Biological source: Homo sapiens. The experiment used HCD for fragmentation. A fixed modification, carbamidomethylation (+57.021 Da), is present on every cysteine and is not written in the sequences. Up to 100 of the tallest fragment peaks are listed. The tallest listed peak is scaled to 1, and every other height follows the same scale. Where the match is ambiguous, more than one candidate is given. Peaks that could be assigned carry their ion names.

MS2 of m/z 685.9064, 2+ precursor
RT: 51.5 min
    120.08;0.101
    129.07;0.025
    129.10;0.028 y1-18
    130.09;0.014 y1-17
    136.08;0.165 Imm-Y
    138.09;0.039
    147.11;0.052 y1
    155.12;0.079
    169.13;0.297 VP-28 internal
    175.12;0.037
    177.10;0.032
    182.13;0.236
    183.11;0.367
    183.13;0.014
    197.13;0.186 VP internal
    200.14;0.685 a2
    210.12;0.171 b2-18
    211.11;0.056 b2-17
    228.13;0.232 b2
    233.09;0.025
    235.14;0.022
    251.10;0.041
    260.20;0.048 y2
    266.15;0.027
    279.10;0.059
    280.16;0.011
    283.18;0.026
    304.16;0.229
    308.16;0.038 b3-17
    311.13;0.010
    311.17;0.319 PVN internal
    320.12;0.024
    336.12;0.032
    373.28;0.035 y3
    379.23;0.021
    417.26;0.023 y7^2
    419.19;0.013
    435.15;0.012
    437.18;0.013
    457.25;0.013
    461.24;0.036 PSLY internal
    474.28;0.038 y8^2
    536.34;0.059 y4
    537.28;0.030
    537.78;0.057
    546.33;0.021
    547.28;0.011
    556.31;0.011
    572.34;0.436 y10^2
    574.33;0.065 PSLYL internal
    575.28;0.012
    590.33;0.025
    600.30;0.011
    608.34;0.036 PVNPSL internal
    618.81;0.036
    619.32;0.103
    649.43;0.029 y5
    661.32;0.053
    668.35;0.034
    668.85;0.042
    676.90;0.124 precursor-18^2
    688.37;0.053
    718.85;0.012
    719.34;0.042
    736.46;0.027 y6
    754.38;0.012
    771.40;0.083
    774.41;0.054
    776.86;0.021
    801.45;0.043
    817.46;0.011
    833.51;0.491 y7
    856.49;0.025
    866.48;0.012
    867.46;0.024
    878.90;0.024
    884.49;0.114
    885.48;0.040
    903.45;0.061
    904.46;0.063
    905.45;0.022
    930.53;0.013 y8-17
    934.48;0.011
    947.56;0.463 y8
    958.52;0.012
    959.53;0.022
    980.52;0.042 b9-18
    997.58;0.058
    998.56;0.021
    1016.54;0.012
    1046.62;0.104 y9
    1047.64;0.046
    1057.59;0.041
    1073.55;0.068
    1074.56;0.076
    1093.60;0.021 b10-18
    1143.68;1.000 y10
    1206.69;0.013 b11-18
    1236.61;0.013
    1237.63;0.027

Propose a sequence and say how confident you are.
- QVPVNPSLYLIK, firm

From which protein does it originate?
Spindlin-1 (SPIN1, Q9Y657), residues 79 to 90; the same sequence is also encoded elsewhere (other genes: 1).